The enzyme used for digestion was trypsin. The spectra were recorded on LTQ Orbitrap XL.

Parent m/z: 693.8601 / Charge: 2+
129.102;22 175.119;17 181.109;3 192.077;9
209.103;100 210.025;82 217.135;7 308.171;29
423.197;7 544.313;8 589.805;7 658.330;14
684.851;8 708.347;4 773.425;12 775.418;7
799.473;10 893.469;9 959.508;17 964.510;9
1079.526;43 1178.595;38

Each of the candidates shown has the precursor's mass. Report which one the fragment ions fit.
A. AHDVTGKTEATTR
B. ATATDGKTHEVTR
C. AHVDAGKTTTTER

C: AHVDAGKTTTTER. For the b and y ions, the match counts are 7 for A, 2 for B and 11 for C.

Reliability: good
Interpreted peaks: y1 175.119; y6 708.347; y8 893.469; y9 964.510; y10 1079.526; y11 1178.595; y11++ 589.805; y12++ 658.330; b2 209.103; b3 308.171; b4 423.197; a2 181.109; precursor-H2O++ 684.851